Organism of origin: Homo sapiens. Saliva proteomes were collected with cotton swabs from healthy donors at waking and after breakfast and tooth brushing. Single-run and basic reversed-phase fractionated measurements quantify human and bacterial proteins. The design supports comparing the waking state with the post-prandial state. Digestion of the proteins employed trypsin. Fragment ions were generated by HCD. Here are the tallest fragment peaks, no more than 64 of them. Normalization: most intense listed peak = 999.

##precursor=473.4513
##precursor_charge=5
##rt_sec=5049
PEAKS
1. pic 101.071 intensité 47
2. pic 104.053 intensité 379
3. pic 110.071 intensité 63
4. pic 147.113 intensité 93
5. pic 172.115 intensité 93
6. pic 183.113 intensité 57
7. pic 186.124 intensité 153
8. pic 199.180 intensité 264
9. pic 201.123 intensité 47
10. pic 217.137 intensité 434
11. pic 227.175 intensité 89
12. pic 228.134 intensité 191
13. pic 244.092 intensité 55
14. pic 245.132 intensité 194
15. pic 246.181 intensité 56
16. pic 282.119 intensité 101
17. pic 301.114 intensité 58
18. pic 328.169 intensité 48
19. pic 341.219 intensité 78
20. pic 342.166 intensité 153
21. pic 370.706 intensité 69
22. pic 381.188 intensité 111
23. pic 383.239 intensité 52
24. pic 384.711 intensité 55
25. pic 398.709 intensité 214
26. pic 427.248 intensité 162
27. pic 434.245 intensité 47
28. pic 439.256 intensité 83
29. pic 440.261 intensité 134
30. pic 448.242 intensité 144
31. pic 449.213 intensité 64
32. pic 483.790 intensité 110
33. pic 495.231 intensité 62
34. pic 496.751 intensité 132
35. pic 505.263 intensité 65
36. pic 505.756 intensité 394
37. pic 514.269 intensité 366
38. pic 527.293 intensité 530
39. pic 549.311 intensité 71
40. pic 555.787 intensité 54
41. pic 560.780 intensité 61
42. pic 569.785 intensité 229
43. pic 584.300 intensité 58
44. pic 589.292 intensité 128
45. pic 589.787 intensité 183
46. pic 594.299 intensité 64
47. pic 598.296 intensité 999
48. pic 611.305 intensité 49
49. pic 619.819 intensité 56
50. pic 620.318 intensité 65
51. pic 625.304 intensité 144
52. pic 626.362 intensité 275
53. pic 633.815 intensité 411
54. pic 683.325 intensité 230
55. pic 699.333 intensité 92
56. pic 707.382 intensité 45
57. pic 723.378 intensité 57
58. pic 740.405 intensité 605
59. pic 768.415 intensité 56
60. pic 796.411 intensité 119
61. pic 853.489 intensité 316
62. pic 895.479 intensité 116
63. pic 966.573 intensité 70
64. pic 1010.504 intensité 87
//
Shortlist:
- EYRPHLVDQGAMLLNVSGHVK	secure
Calculated monoisotopic mass: 2362.2216 Da; Precursor mass error: -0.6 ppm; Intensity explained: 85%
What each peak is: [(598.296, "b10²⁺"), (740.405, "y7"), (527.293, "y5"), (217.137, "internal ML-CO"), (633.815, "b11²⁺"), (505.756, "b8²⁺"), (104.053, "immonium M"), (853.489, "y8"), (626.362, "y6"), (199.180, "internal LL-CO"), (683.325, "b5"), (569.785, "b9²⁺"), (398.709, "b6²⁺"), (245.132, "internal ML"), (228.134, "internal LN"), (589.787, "b10-NH3²⁺"), (427.248, "y8²⁺"), (342.166, "b5²⁺"), (448.242, "b7²⁺"), (625.304, "b11-NH3²⁺"), (440.261, "y4"), (496.751, "b8-H2O²⁺"), (589.292, "b10-H2O²⁺"), (796.411, "b6"), (895.479, "b7"), (381.188, "internal VSGH"), (483.790, "y9²⁺"), (282.119, "internal SGH"), (147.113, "y1"), (699.333, "b12²⁺"), (227.175, "internal LL"), (1010.504, "b8"), (341.219, "internal LLN"), (549.311, "y10²⁺"), (966.573, "y9"), (370.706, "y7²⁺"), (449.213, "b3"), (110.071, "immonium H"), (560.780, "b9-H2O²⁺"), (301.114, "internal DQG"), (723.378, "y7-NH3"), (246.181, "y2"), (768.415, "a6"), (244.092, "internal DQ"), (383.239, "y3"), (101.071, "immonium Q")]